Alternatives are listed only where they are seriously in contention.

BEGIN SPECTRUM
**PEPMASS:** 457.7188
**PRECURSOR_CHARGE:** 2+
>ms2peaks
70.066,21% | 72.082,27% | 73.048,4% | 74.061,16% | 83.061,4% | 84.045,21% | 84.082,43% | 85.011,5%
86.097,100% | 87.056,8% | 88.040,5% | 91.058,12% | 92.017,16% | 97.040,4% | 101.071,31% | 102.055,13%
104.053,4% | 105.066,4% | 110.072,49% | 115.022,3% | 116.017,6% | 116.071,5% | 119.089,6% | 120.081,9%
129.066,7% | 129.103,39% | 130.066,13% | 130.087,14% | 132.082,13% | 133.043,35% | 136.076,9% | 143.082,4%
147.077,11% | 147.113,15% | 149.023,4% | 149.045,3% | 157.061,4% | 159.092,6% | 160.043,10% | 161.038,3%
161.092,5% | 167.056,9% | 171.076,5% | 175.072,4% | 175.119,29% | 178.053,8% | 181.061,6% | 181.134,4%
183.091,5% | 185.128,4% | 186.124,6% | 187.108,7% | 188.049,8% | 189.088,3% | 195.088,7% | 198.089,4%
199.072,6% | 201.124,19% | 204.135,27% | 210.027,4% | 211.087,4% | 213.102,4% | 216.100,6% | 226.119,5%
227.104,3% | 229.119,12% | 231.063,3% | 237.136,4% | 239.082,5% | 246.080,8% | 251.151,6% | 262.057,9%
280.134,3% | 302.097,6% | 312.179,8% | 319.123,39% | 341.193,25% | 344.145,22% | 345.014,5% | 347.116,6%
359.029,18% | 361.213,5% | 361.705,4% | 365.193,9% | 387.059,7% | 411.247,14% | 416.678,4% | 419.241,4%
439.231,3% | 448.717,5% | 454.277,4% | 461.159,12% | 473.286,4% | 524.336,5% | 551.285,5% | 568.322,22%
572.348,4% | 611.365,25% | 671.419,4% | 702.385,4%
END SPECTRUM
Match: C[+57.0215]WNLHGK, probability 95%
Molecular formula: C40H59N13O10S | Error: +0.2 ppm | Share of listed intensity explained: 42% | Bonds covered: 5 of 6 | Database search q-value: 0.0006 | Species: Mus musculus
Fragment assignments: 84.08: immonium K-NH3 | 86.10: immonium L/I | 87.06: immonium N | 110.07: immonium H | 129.10: y(1)-H2O | 130.09: y(1)-NH3 | 133.04: a(1) | 147.11: y(1) | 159.09: immonium W | 186.12: y(2)-H2O | 187.11: y(2)-NH3 | 204.14: y(2) | 319.12: a(2) | 341.19: y(3) | 347.12: b(2) | 365.19: int(NLH) | 448.72: precursor-H2O++ | 454.28: y(4) | 461.16: b(3) | 568.32: y(5)

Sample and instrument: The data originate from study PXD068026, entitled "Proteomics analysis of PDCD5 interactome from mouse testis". Sample origin: Mus musculus. The digestion used trypsin. MS used: Q Exactive Plus. Charge deconvolution was applied to those fragments whose charge was readable.